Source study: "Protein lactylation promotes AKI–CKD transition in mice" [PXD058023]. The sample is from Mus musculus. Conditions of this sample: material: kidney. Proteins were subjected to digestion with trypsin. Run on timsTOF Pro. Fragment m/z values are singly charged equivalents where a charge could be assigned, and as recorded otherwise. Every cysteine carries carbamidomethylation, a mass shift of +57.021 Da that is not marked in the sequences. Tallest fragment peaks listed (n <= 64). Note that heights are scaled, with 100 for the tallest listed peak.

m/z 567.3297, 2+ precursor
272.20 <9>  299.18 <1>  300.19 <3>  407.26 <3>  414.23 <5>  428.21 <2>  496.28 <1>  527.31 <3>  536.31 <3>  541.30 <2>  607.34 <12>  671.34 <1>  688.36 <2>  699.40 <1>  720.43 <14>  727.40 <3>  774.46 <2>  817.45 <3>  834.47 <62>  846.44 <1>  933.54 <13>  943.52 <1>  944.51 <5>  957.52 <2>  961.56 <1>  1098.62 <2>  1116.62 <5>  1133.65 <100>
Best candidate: K[Lactyl]VNLAELFK
Conf.: moderate, 75%
Other contenders: other (very weak, 25%)
Ion assignments: y3 = 407.26, y4 = 536.31, y5 = 607.34, y6 = 720.43, y7 = 834.47, y8 = 933.54, b2 = 300.19, b3 = 414.23, b4 = 527.31, b6 = 727.40, y7-17 = 817.45, a2 = 272.20, a6 = 699.40, prec = 1133.65, internal NLAE = 428.21